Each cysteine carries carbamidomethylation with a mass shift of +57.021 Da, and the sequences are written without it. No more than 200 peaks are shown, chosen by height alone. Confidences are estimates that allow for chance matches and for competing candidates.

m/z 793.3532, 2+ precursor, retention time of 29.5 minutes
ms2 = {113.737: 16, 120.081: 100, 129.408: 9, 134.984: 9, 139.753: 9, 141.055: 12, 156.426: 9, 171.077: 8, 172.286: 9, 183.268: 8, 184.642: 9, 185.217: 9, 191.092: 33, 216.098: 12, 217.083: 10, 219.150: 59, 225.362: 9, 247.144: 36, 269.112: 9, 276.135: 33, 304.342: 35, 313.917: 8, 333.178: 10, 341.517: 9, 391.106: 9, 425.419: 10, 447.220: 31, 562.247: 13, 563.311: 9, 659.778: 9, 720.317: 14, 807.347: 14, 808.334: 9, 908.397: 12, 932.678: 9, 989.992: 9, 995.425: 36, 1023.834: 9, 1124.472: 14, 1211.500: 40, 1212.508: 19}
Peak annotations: 333.18 y3 +ADK | 447.22 y4 +N | 562.25 y5 +D | 720.32 y7 +SA | 807.35 y8 +S | 908.40 y9 +T | 995.43 y10 +S | 1124.47 y11 +E | 1211.50 y12 +S | 247.14 b2 +VF | 219.15 a2 | 216.10 int. QS | 217.08 int. SE | 276.14 int. FQ | 120.08 immonium F | 1212.51 y12 13C
ID: VFQSESTSSADNADK
Probability correct: 0.99
Also possible: nothing close
Cleavages seen: 10 of 14
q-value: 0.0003
Specificity: one end was not made by the enzyme
Order taken from the database: V1-F2, S9-A10, A13-K15

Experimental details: The proteins were cleaved with trypsin. Instrument for these spectra: Q Exactive.